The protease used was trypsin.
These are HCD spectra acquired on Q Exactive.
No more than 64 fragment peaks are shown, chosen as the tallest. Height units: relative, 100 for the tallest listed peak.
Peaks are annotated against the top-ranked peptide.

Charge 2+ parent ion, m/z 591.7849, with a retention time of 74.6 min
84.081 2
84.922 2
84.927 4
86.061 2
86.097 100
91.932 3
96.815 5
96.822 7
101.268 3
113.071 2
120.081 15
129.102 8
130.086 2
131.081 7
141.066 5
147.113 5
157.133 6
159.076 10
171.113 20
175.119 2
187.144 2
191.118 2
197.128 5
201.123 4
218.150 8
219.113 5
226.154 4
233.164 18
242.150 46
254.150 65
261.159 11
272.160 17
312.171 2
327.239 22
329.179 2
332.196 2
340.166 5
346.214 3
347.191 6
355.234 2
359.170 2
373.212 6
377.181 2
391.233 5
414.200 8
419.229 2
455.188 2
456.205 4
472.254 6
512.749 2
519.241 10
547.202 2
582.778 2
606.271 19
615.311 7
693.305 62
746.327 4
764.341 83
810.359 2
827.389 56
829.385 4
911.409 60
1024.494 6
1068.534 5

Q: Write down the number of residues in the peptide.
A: The peptide is 12 residues long.

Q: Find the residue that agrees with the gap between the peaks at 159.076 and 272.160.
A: The spacing comes out at 113.084. That corresponds to leucine or isoleucine (L/I), residue mass 113.084.

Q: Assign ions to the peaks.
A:
m/z 147.113: y1
m/z 218.150: y2
m/z 347.191: y3
m/z 519.241: y5
m/z 606.271: y6
m/z 693.305: y7
m/z 764.341: y8
m/z 911.409: y9
m/z 456.205: y9²⁺
m/z 1024.494: y10
m/z 512.749: y10²⁺
m/z 159.076: b2
m/z 272.160: b3
m/z 419.229: b4
m/z 129.102: y1-H2O
m/z 130.086: y1-NH3
m/z 201.123: y2-NH3
m/z 329.179: y3-H2O
m/z 746.327: y8-H2O
m/z 141.066: b2-H2O
m/z 254.150: b3-H2O
m/z 472.254: b5-H2O
m/z 131.081: a2
m/z 391.233: a4
m/z 582.778: precursor-H2O²⁺
m/z 191.118: int. FA-CO
m/z 219.113: int. FA
m/z 233.164: int. LF-CO
m/z 261.159: int. LF
m/z 332.196: int. LFA
m/z 84.081: Imm-K-NH3
m/z 86.097: Imm-L/I
m/z 120.081: Imm-F

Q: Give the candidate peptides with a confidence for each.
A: GTLFASSGDEAK
Probability correct: 0.99
Close rivals: n/a
Likely also present: IGAIPDQNPEK [z=2] - b2 171.113, b3 242.150, b4 355.234, y5 615.311, y7 827.389, y10 1068.534